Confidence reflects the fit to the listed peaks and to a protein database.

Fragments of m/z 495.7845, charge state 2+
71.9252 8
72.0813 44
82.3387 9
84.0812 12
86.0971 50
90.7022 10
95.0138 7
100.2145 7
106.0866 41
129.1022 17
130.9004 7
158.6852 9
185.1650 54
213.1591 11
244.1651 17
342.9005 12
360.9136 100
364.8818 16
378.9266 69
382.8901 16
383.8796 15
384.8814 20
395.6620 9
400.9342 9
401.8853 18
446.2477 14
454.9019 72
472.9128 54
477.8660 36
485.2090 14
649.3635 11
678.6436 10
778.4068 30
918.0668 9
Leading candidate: VIEKNYPK, 0.99
Mods: none; Chemical formula: C46H75N11O13; Calculated mass: 989.5546 Da; Error: -0.1 ppm; Explained intensity: 31%; Observed mass: 989.554 Da
What each peak is:
ion	m/z
imm. V	72.0813
imm. K-NH3	84.0812
imm. L/I	86.0971
y(1)-H2O	129.1022
a(2)	185.1650
b(2)	213.1591
y(2)	244.1651
y(7)²⁺	446.2477
y(5)	649.3635
y(6)	778.4068

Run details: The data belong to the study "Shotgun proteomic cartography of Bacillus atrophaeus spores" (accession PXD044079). The sample was taken from Bacillus atrophaeus ATCC 9372. Experimental condition: strain: ATCC 9372; material: spores; extract: SDS-PAGE single band, trypsin digest. Protein cleavage by trypsin. Which instrument? Q Exactive HF.